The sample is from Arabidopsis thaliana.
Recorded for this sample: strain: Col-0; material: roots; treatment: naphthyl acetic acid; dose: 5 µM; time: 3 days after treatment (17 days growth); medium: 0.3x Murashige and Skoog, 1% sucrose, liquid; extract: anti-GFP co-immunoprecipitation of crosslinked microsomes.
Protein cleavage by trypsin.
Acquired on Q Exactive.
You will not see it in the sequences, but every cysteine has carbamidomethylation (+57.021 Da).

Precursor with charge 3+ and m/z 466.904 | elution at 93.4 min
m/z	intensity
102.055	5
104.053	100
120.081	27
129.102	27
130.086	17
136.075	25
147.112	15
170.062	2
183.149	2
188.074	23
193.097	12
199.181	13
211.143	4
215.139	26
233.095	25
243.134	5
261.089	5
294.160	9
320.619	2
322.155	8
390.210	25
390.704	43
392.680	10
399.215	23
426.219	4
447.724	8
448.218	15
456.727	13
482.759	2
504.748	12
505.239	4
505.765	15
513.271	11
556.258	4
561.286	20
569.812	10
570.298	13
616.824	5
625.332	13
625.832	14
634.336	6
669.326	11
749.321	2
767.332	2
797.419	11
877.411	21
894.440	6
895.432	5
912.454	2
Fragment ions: no ion series assigned
Suggested sequence: unknown